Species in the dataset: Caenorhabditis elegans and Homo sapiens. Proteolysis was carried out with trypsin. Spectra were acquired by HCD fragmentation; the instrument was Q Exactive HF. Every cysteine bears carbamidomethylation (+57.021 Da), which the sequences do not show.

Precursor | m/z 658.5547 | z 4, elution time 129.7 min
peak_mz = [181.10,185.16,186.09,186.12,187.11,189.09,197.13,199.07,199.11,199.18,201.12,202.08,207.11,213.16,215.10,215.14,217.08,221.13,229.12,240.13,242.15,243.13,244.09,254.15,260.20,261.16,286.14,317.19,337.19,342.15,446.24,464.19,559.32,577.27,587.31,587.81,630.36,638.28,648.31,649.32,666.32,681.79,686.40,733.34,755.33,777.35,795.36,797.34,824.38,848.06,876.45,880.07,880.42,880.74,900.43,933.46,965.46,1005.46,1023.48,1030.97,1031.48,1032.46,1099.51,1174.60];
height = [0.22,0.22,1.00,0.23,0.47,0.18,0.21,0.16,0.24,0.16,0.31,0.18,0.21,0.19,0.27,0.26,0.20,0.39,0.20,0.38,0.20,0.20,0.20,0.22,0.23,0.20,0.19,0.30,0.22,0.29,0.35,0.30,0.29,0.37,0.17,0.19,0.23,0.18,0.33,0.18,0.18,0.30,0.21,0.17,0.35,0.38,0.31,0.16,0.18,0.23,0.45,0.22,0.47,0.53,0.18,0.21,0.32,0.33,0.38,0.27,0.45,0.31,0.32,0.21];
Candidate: ESQHLAELDVFSNEDEEHDFLK
Confidence: 0.90
Next best: none in contention
PTMs: none
Calculated monoisotopic mass: 2630.1773 Da
Precursor mass error: +4.7 ppm
Intensity explained: 25%
Cleavages seen: 9 of 21
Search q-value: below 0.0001
Order not fixed by the main ion series: E1-S2, Q3-A6, L8-D9, N13-E14, D15-F20, L21-K22
Annotated peaks: 189.09 a2; 199.07 b2-H2O; 217.08 b2; 260.20 y2; 464.19 b4-H2O; 577.27 b5-H2O; 638.28 y10 2+; 648.31 b6-H2O; 666.32 b6; 681.79 y11 2+; 755.33 y12 2+; 777.35 b7-H2O; 795.36 b7; 1005.46 b9-H2O; 1023.48 b9; 1032.46 y8